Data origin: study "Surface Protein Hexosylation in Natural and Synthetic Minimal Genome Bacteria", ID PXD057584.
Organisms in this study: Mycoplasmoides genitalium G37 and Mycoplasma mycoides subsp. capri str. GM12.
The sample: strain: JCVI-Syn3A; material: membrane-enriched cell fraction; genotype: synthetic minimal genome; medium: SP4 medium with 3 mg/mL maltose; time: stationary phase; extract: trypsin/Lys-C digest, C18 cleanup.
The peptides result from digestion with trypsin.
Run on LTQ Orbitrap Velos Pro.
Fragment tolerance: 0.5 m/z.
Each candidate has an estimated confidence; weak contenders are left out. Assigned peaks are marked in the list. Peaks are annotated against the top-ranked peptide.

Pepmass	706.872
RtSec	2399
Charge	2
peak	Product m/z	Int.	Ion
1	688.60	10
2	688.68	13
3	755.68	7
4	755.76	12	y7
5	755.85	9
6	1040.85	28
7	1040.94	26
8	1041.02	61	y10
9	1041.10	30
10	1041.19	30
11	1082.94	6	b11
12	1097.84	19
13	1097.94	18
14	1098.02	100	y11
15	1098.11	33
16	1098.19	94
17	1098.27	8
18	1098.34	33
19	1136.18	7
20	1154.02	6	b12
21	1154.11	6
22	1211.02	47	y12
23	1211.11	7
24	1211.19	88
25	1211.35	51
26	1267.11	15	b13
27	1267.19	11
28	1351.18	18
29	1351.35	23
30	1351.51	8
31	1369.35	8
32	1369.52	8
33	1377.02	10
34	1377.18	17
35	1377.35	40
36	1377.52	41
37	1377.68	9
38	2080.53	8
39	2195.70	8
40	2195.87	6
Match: TTIGPSTHSAEAIK, 0.80
Observed mass: 1411.729 Da